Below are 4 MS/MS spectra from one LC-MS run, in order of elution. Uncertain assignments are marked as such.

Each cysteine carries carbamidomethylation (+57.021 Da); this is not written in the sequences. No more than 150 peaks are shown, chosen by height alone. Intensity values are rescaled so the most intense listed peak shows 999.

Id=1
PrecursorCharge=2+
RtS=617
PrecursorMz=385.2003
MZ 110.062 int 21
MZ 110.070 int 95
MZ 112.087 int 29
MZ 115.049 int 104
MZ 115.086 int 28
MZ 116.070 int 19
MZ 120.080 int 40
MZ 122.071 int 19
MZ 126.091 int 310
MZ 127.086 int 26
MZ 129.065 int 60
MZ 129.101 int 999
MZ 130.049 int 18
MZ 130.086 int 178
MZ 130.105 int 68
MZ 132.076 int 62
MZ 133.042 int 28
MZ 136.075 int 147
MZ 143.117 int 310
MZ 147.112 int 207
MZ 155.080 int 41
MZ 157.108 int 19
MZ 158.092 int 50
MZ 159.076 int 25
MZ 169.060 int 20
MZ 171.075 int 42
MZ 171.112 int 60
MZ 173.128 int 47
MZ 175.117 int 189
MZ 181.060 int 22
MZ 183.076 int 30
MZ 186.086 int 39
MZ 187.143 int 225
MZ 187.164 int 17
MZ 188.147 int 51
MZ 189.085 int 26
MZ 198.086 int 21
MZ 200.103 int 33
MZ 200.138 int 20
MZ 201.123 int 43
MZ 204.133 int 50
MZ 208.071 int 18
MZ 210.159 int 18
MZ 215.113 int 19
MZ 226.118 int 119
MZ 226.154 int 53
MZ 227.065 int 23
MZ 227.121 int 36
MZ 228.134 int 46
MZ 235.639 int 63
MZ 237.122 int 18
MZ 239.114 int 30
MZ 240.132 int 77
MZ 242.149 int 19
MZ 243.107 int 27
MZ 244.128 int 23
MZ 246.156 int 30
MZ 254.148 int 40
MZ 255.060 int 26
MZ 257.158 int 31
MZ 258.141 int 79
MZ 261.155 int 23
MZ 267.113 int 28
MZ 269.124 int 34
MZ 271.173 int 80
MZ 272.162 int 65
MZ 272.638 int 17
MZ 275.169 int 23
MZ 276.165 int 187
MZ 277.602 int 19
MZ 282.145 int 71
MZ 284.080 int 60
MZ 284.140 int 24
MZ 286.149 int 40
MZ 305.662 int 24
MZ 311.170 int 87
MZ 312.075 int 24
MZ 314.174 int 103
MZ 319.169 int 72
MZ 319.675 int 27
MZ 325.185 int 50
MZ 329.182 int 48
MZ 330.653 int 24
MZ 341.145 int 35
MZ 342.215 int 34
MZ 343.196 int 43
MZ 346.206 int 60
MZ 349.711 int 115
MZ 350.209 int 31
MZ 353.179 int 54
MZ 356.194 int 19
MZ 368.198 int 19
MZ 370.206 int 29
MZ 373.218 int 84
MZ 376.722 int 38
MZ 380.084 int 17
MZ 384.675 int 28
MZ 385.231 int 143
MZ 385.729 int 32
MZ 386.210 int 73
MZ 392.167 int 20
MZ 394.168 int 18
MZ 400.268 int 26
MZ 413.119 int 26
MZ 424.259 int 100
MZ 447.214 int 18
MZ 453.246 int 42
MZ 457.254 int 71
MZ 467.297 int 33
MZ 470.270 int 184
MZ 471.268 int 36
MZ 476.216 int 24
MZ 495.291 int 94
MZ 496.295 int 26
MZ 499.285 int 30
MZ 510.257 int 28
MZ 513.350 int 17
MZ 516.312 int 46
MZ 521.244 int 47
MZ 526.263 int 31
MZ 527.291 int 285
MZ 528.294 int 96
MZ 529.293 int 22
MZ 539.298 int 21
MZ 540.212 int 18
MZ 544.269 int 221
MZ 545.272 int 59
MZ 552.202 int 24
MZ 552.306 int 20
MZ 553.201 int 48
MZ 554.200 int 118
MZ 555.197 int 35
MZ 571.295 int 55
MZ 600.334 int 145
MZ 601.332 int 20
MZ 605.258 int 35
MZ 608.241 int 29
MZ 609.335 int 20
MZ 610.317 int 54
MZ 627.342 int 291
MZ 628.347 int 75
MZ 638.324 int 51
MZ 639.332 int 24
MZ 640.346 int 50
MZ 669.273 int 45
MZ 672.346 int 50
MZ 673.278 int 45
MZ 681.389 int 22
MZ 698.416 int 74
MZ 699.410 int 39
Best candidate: GGQGPPTR, 85%
Chemical formula: C31H52N12O11
Calculated monoisotopic mass: 768.3879 Da
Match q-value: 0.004
Precursor neutral mass: 768.386 Da
Explained peaks: [(527.291, "y5"), (175.117, "y1"), (276.165, "y2"), (470.270, "y4"), (115.049, "b2"), (528.294, "y5+i"), (373.218, "y3"), (319.169, "y6-18^2"), (235.639, "y4^2"), (638.324, "y6-17"), (158.092, "y1-17"), (453.246, "y4-17"), (112.087, "imm R-17"), (243.107, "b3"), (639.332, "y6-17+i"), (529.293, "y5+2i"), (157.108, "y1-18"), (215.113, "a3"), (356.194, "y3-17")]

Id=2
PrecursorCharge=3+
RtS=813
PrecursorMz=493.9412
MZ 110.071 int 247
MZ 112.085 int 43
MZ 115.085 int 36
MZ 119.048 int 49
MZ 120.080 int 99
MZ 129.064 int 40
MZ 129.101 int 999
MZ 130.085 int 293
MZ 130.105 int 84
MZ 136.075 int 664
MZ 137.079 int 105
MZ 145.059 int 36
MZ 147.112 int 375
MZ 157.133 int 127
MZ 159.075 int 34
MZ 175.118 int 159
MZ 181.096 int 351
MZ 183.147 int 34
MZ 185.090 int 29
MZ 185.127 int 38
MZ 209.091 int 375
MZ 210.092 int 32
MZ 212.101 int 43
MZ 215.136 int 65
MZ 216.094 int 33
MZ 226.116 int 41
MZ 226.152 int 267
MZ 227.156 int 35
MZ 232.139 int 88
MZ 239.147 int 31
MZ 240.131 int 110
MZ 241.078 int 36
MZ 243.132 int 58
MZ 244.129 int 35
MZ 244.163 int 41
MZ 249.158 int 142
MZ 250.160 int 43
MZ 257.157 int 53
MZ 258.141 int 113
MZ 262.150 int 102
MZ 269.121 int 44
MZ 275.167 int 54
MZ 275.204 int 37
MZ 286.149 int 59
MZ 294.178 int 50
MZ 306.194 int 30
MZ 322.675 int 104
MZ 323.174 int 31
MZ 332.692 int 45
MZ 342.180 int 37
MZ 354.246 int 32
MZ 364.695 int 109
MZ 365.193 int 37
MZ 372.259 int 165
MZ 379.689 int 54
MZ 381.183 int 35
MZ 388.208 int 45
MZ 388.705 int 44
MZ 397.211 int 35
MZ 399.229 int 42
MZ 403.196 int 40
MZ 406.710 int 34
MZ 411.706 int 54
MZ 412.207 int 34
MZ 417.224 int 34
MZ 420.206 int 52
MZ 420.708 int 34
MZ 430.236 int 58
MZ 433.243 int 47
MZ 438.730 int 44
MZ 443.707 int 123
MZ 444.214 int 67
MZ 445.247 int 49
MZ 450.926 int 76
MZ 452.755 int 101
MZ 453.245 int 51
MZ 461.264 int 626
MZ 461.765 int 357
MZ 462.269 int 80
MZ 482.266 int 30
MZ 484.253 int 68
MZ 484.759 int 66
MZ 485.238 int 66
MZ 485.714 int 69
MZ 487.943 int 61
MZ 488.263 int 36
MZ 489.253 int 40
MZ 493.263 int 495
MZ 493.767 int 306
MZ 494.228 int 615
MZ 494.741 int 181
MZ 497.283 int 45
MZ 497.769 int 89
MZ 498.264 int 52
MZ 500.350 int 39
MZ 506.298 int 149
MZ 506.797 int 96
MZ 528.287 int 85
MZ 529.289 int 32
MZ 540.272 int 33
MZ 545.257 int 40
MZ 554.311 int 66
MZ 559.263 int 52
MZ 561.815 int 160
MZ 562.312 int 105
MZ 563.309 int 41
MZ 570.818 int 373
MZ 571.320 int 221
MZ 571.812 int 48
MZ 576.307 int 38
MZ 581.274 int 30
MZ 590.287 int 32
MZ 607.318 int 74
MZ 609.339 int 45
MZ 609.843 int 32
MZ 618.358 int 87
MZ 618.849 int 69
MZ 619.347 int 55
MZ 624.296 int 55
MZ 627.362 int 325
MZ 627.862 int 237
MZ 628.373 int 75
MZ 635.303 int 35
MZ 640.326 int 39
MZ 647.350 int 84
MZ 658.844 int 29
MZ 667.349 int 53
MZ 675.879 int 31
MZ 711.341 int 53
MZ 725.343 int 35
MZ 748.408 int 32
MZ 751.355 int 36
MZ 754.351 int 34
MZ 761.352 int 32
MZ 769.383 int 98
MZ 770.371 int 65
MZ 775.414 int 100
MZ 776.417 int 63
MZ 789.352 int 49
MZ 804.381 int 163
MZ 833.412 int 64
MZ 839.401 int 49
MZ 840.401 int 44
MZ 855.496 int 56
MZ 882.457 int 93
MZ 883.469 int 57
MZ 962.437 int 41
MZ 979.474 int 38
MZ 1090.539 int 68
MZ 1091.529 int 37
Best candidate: EPIERPEEKPKK, 99%
Chemical formula: C65H110N18O21
Calculated monoisotopic mass: 1478.8093 Da
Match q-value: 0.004
Precursor neutral mass: 1478.802 Da
Explained peaks: [(129.101, "y1-18"), (147.112, "y1"), (209.091, "b2-18"), (570.818, "y9^2"), (627.362, "y10^2"), (130.085, "y1-17"), (627.862, "y10^2+i"), (571.320, "y9^2+i"), (372.259, "y3"), (561.815, "y9-18^2"), (506.298, "y8^2"), (562.312, "y9-18^2+i"), (506.797, "y8^2+i"), (618.358, "y10-18^2"), (130.105, "y1-18+i"), (450.926, "y11^3"), (607.318, "b5-18"), (618.849, "y10-17^2"), (1090.539, "b9-18"), (833.412, "b7-18"), (487.943, "prec-18^3"), (855.496, "y7"), (619.347, "y10-17^2+i"), (667.349, "b11^2"), (112.085, "imm R-17"), (962.437, "b8-18"), (500.350, "y4"), (275.204, "y2"), (488.263, "prec-17^3"), (210.092, "b2-18+i"), (354.246, "y3-18"), (675.879, "y11^2"), (306.194, "y5-18^2"), (658.844, "b11-17^2")]

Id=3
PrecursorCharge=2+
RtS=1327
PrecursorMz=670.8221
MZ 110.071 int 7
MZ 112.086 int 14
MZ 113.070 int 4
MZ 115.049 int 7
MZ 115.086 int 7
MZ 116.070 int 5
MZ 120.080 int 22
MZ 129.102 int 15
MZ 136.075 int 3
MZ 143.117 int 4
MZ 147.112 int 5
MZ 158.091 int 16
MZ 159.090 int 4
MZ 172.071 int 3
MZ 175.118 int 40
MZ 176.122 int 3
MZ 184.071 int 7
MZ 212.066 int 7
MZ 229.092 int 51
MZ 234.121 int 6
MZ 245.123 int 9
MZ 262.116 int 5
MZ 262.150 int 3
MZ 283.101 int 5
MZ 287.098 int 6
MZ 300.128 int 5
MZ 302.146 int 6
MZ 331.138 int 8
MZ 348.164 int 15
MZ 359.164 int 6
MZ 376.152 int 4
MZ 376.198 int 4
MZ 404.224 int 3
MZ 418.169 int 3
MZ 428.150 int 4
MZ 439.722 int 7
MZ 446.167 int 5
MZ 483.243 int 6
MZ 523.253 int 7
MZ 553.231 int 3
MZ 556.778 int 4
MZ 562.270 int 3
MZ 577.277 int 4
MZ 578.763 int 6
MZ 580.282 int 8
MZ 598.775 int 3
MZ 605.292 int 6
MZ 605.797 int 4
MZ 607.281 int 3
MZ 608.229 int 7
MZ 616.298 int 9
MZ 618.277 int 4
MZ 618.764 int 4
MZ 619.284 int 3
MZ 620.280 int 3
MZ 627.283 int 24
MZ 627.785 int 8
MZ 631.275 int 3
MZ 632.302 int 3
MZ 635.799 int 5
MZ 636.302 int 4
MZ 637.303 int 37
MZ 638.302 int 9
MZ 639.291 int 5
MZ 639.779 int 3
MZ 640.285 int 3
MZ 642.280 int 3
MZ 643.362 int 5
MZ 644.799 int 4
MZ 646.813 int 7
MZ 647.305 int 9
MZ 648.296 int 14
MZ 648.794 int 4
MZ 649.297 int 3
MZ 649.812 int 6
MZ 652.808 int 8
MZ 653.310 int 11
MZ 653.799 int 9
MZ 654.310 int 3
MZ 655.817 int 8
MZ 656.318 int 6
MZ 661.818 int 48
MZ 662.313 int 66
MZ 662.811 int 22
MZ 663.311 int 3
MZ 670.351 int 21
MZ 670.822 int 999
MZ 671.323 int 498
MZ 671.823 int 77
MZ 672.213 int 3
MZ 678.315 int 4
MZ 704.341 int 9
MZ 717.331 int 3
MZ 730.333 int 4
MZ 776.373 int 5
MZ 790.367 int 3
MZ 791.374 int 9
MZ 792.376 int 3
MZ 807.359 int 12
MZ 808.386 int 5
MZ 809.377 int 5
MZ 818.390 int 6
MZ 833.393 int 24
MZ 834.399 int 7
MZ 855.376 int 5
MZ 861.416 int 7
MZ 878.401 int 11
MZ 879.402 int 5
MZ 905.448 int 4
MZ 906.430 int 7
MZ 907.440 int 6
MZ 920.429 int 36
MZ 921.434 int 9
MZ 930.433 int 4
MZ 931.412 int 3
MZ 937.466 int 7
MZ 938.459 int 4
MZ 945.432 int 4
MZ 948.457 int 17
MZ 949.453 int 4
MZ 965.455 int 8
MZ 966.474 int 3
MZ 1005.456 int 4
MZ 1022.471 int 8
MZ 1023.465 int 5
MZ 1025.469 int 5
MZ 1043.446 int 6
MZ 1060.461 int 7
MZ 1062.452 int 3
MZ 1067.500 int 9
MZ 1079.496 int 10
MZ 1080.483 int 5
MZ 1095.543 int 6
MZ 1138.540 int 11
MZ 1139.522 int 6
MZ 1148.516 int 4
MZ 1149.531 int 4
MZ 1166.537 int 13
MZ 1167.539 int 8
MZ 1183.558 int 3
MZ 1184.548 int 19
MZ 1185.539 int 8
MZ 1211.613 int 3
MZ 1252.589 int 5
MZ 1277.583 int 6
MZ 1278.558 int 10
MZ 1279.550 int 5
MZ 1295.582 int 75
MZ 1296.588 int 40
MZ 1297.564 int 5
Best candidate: no peptide assigned
Precursor neutral mass: 1339.630 Da

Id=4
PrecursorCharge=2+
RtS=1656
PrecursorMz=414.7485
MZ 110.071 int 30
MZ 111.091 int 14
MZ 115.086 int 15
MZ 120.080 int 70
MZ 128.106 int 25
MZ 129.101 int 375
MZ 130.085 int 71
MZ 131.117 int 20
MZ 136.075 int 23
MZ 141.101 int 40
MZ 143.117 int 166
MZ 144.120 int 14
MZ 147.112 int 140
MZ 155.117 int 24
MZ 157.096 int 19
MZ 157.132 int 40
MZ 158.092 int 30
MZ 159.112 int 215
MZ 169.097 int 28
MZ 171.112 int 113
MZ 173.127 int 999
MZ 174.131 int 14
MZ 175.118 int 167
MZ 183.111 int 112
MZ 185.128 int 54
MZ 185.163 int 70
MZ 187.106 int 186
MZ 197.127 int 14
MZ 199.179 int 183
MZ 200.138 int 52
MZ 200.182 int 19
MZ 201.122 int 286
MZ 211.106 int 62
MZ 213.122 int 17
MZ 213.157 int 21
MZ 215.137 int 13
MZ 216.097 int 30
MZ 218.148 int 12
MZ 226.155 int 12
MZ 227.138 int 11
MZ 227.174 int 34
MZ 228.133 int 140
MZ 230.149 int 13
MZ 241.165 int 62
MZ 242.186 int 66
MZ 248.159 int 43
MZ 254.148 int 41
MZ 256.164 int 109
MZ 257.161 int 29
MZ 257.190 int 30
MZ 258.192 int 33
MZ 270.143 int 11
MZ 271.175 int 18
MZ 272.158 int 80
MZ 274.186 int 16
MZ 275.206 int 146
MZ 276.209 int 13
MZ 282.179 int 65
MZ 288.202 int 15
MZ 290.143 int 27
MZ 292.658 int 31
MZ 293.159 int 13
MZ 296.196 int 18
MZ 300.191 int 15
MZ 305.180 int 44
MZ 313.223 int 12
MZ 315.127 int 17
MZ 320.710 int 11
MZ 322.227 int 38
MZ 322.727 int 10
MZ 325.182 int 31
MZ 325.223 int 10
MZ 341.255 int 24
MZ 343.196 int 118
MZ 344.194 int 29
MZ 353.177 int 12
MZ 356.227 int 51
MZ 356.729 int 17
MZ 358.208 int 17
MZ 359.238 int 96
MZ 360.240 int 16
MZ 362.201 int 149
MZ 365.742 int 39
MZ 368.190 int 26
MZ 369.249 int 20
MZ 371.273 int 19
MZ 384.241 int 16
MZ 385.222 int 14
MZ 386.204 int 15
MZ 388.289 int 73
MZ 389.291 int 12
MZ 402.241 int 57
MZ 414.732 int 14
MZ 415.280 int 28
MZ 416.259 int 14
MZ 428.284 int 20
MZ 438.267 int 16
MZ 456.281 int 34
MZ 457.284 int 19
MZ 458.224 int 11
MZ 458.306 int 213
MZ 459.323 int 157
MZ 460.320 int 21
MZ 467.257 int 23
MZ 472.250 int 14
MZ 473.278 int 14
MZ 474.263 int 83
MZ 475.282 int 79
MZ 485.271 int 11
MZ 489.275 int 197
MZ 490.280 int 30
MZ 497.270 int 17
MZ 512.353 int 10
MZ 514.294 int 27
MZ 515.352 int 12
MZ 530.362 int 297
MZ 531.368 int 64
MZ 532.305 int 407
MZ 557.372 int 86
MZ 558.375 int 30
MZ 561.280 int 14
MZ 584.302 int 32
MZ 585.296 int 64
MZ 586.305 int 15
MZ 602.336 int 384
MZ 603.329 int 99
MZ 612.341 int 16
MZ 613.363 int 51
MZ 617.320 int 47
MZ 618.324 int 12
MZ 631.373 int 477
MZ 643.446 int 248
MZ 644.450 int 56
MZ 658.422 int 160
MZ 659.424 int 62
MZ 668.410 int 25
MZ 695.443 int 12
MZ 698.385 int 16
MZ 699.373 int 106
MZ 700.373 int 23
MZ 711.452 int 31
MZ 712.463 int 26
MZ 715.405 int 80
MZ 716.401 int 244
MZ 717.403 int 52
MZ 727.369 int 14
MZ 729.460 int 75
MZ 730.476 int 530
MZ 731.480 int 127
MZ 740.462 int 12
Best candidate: LLQDAIR, 70%
Precursor neutral mass: 827.482 Da
Explained peaks: [(199.179, "a2"), (175.118, "y1"), (359.238, "y3"), (474.263, "y4"), (715.405, "y6"), (585.296, "y5-17"), (227.174, "b2"), (292.658, "y5-18^2"), (158.092, "y1-17"), (200.182, "a2+i"), (271.175, "y2-17"), (358.208, "y6^2"), (360.240, "y3+i"), (698.385, "y6-17"), (586.305, "y5-17+i"), (288.202, "y2"), (293.159, "y5-18^2+i")]

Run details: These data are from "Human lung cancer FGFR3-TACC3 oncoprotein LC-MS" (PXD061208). Organism of origin: Homo sapiens. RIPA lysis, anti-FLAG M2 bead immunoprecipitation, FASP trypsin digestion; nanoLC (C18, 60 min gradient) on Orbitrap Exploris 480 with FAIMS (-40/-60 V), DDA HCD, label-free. Experimental condition: strain: A549; material: cell lysate immunoprecipitate; extract: anti-FLAG immunoprecipitation. The protease used was trypsin. Instrument and fragmentation method: Orbitrap Exploris 480, HCD.